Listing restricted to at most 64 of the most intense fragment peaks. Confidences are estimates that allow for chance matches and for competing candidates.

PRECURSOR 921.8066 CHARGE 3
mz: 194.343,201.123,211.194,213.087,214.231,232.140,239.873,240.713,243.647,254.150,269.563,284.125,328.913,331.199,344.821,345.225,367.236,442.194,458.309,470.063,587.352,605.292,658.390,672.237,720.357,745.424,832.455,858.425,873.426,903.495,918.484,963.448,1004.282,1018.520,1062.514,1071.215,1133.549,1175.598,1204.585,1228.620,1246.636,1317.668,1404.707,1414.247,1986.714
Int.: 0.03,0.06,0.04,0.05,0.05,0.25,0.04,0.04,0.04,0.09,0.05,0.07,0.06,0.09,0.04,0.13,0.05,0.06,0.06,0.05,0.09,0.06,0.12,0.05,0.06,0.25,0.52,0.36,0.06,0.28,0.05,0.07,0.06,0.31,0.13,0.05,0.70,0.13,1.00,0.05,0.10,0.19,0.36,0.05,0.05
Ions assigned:
  201.123 LS internal
  232.140 y2
  345.225 y3
  442.194 b5-H2O
  458.309 y4
  587.352 y5
  658.390 y6
  720.357 b7
  745.424 y7
  832.455 y8
  903.495 y9
  963.448 b9
  1018.520 y10
  1062.514 b10
  1133.549 y11
  1175.598 b11
  1204.585 y12
  1228.620 b12-H2O
  1246.636 b12
  1317.668 y13
  1404.707 y14
Suggested sequence: GAETTFLQDVIALSIADDASSAELLGR
P(correct): 99%
Other possibilities: nothing close
Modified residues: none
Molecular formula: C119H195N31O44
Calculated monoisotopic mass: 2762.3974 Da
Share of listed intensity explained: 76%
Bonds covered: 18 of 26
From protein: DNA-directed RNA polymerase III subunit RPC4 (RPC53, P25441)
Taxon: Saccharomyces cerevisiae
Neutral mass: 2762.398 Da

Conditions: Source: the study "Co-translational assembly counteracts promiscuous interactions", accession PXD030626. organism=Saccharomyces cerevisiae. Sample conditions: material: affinity pull-down eluate. The digest was prepared with trypsin. Data were collected on Orbitrap Fusion Lumos. Note that fragments of known charge are reported as if singly charged.